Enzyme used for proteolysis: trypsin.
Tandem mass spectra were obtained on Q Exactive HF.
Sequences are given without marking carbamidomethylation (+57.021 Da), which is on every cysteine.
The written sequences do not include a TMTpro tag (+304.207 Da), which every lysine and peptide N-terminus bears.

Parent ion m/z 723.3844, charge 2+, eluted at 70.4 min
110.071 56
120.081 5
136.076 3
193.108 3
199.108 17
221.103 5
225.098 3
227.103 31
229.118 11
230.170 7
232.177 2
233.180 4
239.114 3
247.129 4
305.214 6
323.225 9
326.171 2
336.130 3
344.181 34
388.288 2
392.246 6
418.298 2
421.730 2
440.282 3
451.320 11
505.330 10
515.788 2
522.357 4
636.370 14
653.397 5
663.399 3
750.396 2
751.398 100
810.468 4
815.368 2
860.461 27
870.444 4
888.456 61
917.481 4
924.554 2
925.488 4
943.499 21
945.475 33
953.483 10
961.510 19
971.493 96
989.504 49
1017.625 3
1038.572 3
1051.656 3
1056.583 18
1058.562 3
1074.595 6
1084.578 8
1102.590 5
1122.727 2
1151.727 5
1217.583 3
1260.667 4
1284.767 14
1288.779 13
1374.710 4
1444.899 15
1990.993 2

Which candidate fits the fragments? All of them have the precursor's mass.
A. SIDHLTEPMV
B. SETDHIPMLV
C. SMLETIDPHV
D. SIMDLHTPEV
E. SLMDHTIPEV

Pick E, SLMDHTIPEV.

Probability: 99%
Marked peaks:
110.071	imm. H
199.108	internal PE-CO
221.103	internal HT-H2O
227.103	internal PE
229.118	y2-H2O
239.114	internal HT
247.129	y2
305.214	whole tag
326.171	y3-H2O
344.181	y3
392.246	b1
505.330	b2
636.370	b3
751.398	b4
860.461	a5
870.444	b5-H2O
888.456	b5
961.510	a6
971.493	b6-H2O
989.504	b6
1074.595	a7
1084.578	b7-H2O
1102.590	b7